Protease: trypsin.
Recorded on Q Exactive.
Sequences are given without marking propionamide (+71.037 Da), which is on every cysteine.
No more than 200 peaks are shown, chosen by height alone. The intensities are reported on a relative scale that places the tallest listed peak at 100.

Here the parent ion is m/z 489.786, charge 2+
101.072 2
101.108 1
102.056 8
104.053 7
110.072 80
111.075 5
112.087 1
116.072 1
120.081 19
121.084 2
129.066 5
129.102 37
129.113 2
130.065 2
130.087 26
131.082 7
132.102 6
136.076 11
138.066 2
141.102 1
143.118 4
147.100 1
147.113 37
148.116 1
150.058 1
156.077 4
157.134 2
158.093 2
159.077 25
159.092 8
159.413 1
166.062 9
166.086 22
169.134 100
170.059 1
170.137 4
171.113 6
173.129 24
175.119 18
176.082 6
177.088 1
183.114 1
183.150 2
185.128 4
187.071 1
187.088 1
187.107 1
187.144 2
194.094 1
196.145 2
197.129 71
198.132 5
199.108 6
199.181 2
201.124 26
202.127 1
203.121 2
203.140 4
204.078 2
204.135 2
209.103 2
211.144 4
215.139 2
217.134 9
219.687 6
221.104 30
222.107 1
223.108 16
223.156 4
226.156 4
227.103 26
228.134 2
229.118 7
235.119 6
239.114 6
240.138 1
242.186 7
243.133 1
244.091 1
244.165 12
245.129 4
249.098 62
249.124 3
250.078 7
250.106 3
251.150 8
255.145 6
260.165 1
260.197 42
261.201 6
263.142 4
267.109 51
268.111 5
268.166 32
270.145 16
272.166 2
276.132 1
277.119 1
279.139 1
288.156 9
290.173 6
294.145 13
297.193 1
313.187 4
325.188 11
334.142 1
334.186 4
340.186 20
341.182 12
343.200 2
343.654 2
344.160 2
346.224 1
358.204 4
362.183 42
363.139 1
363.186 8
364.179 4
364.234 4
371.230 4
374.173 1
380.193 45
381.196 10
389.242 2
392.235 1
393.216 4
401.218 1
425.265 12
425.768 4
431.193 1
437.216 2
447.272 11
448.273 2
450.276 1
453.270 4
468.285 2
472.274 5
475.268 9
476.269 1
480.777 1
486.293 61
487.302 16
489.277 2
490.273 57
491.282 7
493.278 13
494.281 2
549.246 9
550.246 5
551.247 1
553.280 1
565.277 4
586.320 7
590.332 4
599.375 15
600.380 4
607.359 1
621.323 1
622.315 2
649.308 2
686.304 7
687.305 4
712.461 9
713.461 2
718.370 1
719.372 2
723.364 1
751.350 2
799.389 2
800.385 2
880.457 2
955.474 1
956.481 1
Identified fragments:
m/z 101.108: immonium K
m/z 102.056: a1
m/z 110.072: immonium H
m/z 111.075: immonium H+i
m/z 129.102: y1-H2O
m/z 130.087: y1-NH3
m/z 147.113: y1
m/z 148.116: y1+i
m/z 239.114: a2
m/z 242.186: y2-H2O
m/z 249.098: b2-H2O
m/z 260.197: y2
m/z 261.201: y2+i
m/z 267.109: b2
m/z 268.111: b2+i
m/z 340.186: internal IPE
m/z 362.183: b3-H2O
m/z 363.186: b3-H2O+i
m/z 364.234: internal HLI
m/z 371.230: y3-H2O
m/z 380.193: b3
m/z 381.196: b3+i
m/z 389.242: y3
m/z 425.265: y7^2
m/z 425.768: y7^2+i
m/z 453.270: internal LIPE
m/z 468.285: y4-H2O
m/z 475.268: b4-H2O
m/z 476.269: b4-H2O+i
m/z 480.777: p-H2O^2
m/z 486.293: y4
m/z 493.278: b4
m/z 494.281: b4+i
m/z 590.332: b5
m/z 599.375: y5
m/z 600.380: y5+i
m/z 712.461: y6
m/z 713.461: y6+i
m/z 719.372: b6
Interpretation: EHLIPELK - 0.65; or EHLLPELK - 0.30
Observed mass: 977.557 Da